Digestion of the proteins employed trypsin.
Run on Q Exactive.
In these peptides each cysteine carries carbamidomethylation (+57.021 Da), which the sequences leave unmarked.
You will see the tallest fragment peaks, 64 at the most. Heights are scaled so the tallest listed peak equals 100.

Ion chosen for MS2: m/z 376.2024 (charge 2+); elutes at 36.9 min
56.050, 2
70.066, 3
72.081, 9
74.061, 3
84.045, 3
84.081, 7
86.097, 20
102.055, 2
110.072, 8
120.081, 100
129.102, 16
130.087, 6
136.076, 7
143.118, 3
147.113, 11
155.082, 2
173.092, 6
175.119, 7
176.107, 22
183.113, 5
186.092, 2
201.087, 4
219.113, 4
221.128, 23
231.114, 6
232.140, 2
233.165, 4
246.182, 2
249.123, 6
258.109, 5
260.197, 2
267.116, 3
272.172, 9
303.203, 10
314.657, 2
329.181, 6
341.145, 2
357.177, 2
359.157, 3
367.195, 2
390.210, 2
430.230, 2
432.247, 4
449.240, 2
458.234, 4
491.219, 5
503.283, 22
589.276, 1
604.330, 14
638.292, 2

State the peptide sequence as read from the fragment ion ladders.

The precursor ion at m/z 376.2024 carries charge 2+, so its neutral mass is 750.390 Da.

The y series is read from the C-terminus and starts from water plus a proton (19.018):
y1 147.113: +128.095 = K
y2 246.182: +99.069 = V
y3 303.203: +57.021 = G
y4 432.247: +129.044 = E
y5 503.283: +71.036 = A
y6 604.330: +101.047 = T
From the last y ion to the whole peptide (MH+): 147.07 = F

For the matched peptide, FTAEGVK, the calculated mass is 750.391 Da.

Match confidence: near certain
Assigned peaks: 120.081 [Imm-F]; 221.128 [a2]; 503.283 [y5]; 129.102 [y1-H2O]; 604.330 [y6]; 147.113 [y1]; 303.203 [y3]; 72.081 [Imm-V]; 84.081 [Imm-K-NH3]; 173.092 [int TA]; 130.087 [y1-NH3]; 249.123 [b2]; 231.114 [b2-H2O]; 258.109 [int AEG]; 201.087 [int AE]; 432.247 [y4]; 74.061 [Imm-T]; 84.045 [Imm-E-H2O]; 359.157 [int TAEG]; 155.082 [int TA-H2O]; 102.055 [Imm-E]; 357.177 [int AEGV]; 246.182 [y2]; 367.195 [precursor-H2O++]